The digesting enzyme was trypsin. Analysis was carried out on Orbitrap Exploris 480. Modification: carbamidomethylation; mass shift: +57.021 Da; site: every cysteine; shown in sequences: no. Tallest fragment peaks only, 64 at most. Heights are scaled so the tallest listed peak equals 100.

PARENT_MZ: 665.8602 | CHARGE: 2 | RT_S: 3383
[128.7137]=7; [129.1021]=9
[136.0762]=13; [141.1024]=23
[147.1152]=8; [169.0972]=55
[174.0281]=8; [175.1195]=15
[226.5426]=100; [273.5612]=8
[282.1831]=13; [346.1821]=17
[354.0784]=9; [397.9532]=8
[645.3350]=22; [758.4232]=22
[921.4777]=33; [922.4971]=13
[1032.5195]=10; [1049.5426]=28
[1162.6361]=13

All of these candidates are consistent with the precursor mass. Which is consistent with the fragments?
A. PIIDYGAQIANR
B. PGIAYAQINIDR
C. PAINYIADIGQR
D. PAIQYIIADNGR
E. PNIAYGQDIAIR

The answer is D, PAIQYIIADNGR. Matched fragment ions of the b and y series: 1 for A, 2 for B, 5 for C, 9 for D and 1 for E.

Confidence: 0.99
Ion assignments: 136.0762 Imm-Y, 141.1024 a_2, 169.0972 b_2, 175.1195 y_1, 282.1831 b_3, 346.1821 y_3, 645.3350 y_6, 758.4232 y_7, 921.4777 y_8, 1032.5195 y_9-NH3, 1049.5426 y_9, 1162.6361 y_10